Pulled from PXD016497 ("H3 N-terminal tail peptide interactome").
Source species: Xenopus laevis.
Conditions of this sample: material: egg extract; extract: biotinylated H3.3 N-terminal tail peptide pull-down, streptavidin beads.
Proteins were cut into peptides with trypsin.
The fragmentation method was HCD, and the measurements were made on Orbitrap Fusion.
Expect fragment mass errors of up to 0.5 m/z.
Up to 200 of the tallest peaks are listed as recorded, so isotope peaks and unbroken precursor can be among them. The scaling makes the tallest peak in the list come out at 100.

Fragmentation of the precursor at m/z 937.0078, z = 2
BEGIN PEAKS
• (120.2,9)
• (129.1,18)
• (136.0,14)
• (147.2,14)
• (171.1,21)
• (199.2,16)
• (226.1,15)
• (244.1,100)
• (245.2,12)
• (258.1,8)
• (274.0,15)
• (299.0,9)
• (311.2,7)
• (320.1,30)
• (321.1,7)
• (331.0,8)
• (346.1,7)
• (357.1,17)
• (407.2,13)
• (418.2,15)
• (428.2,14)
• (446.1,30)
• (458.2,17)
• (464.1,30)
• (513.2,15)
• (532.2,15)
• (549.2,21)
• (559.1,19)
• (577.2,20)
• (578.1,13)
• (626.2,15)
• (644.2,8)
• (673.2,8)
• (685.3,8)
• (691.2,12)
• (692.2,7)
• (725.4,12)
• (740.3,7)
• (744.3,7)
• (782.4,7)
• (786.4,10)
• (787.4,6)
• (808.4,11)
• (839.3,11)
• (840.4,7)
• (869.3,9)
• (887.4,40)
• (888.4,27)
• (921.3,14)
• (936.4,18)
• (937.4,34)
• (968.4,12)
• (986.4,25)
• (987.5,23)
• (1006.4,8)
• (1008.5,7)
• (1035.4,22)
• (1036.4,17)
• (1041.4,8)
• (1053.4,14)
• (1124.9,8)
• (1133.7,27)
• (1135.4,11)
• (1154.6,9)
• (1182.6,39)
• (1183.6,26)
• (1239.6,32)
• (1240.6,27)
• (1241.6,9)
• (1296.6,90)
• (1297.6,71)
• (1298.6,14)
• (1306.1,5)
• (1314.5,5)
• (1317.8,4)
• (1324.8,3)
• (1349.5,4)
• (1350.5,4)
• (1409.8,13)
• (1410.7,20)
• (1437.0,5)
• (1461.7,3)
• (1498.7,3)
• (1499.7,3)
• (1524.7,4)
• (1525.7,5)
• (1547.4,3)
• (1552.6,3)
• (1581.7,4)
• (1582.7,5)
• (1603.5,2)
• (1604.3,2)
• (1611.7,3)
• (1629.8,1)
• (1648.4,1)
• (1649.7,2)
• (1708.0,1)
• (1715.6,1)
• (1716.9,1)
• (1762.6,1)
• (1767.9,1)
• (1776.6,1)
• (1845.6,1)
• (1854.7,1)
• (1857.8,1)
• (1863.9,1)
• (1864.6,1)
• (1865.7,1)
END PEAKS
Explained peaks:
y1 +K 147.2
y2 +P 244.1
y3 +I 357.1
y4 +T 458.2
y6 +QV 685.3
y7 +T 786.4
y11 1182.6
y12 +G 1239.6
y13 +G 1296.6
y14 +I 1409.8
y15 +D 1524.7
y16 +G 1581.7
b5 464.1
b6 +I 577.2
b8 +GG 691.2
b17 1629.8
y1-18 129.1
y2-18 226.1
y16-18^2 782.4
b3-18 274.0
b4-18 331.0
b5-18 446.1
b6-18 559.1
b8-18 673.2
b10-18 869.3
b16-18 1498.7
b17-18 1611.7
a6 549.2
b10 or y8 887.4
b11-18 or y9-18 968.4
b11 or y9 986.4
y7+i 787.4
y11+i 1183.6
y12+i 1240.6
y13+i 1297.6
Putative IDs:
1) GSFGDIGGPVVTTQVTIPK - very high
Error: +0.9 ppm | Matched intensity: 54% | Bonds covered: 12 of 18 | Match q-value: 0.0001 | Protein's organism: Xenopus laevis | Neutral mass: 1872.001 Da | Residues the ladder does not order: G1-F3, P9-T12, Q14-V15